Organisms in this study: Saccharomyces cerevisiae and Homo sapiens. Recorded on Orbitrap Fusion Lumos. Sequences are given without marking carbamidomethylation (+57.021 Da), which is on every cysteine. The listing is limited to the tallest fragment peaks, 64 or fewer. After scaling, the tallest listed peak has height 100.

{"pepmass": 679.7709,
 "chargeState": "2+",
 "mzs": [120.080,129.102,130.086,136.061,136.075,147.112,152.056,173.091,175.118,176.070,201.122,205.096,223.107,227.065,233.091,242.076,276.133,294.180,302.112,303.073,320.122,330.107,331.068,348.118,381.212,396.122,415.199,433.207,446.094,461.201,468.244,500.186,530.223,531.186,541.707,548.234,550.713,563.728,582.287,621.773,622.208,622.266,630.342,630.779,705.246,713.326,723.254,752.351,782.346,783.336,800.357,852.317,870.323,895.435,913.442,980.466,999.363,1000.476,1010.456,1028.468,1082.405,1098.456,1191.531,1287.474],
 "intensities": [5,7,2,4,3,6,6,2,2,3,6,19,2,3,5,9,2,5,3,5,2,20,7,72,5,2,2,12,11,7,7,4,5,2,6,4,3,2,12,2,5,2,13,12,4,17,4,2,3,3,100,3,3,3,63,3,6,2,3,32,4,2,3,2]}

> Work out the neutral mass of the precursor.
With 1.00728 as the proton mass, (m/z − 1.00728) × 2 = 1357.527 Da.

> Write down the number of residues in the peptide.
11 residues in total.

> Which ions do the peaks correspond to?
y7 at 800.36, b3-98 at 348.12, y8 at 913.44, y9 at 1028.47, y6 at 713.33, y5 at 582.29, p-98^2+ at 630.78, b3 at 446.09, b4-98 at 461.20, b2 at 331.07, y4 at 468.24, y1-18 at 129.10, int IS at 201.12, y1 at 147.11, y2 at 294.18, b2-98 at 233.09, y3 at 381.21, a2 at 303.07, immonium F at 120.08, b5-98 at 548.23, y10 at 1191.53, y7-18 at 782.35, y8-18 at 895.44, y9-18 at 1010.46, y7-17 at 783.34, immonium Y at 136.08, y1-17 at 130.09

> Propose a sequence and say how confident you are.
S(ph)YDISMNSSFK
Confidence: 99%

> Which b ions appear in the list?
b2 and b3.

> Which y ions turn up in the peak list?
y1, y2, y3, y4, y5, y6, y7, y8, y9 and y10.

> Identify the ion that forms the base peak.
Identity of m/z 800.357: y7 - the last 7 residues (SMNSSFK), charge 1+.